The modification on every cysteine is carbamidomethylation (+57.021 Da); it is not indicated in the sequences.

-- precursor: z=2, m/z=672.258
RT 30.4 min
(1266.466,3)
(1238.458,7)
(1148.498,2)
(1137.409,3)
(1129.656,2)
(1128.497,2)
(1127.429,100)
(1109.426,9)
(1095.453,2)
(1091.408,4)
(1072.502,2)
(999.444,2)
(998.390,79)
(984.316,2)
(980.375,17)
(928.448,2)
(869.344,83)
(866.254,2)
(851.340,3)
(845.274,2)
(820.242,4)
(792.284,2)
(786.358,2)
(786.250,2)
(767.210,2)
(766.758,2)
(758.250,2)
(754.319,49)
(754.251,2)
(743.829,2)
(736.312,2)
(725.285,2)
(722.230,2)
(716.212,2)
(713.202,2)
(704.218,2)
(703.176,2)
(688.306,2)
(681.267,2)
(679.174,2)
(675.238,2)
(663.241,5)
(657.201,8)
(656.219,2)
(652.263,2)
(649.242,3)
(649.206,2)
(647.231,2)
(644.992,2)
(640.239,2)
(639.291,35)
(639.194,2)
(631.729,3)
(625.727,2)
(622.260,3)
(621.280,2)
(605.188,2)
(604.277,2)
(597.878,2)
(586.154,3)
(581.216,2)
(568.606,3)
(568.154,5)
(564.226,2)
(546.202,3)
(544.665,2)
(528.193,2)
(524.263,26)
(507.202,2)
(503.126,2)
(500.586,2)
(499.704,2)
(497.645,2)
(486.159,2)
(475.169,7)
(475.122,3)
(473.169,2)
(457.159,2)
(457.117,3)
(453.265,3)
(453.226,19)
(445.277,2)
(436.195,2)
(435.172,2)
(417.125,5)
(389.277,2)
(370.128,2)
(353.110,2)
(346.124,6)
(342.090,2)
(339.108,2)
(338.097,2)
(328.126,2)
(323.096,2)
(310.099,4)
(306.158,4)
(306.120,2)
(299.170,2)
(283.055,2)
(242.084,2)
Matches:
1. SEEEDDDAFMR	very high
Chemical formula: C53H78N14O25S; Monoisotopic mass: 1342.4983 Da; Bond coverage: 8 of 10; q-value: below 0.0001; Stretches of unproven order: S1-E2, M10-R11
Peak assignments: 1127.43: y9 | 869.34: y7 | 998.39: y8 | 754.32: y6 | 639.29: y5 | 524.26: y4 | 453.23: y3 | 980.38: y8-H2O | 1109.43: y9-H2O | 1238.46: y10-H2O | 475.17: b4 | 346.12: b3 | 663.24: parent-H2O 2+ | 417.13: internal DDDA | 306.16: y2 | 820.24: b7 | 622.26: y5-NH3 | 851.34: y7-H2O | 499.70: y8 2+ | 435.17: y7 2+ | 436.20: y3-NH3 | 736.31: y6-H2O | 564.23: y9 2+ | 621.28: y5-H2O | 457.16: b4-H2O

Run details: The proteins underwent trypsin digestion. Run on timsTOF Pro.